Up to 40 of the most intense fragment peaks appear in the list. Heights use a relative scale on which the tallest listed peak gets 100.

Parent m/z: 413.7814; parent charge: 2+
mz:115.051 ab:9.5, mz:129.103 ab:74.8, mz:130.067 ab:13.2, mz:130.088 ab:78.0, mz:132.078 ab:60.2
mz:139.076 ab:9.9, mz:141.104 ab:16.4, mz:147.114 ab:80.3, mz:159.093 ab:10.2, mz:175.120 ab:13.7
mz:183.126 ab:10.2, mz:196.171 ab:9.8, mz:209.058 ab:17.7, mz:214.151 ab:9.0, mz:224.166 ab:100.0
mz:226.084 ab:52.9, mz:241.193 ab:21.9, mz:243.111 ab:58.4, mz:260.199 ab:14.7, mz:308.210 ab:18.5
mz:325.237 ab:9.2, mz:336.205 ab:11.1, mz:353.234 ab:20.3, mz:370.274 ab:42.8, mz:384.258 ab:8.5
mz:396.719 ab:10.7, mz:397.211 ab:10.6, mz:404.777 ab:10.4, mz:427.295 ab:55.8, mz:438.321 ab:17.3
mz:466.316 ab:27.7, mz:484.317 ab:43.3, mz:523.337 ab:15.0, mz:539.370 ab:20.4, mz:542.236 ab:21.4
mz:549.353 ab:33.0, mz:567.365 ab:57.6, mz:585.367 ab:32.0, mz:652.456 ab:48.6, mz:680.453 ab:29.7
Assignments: 147.114 y1 +K, 585.367 y5, 680.453 b6, 129.103 y1-H2O, 130.088 y1-NH3, 404.777 p-H2O²⁺
Likeliest peptide: KLPKVNK
Certainty: less likely
Other possibilities: nothing close
Observed mass: 825.548 Da

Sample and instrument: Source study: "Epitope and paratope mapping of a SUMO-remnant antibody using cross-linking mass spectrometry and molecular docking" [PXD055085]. The sample was taken from Oryctolagus sp. 'Rabbit_OD'. The peptides result from digestion with trypsin.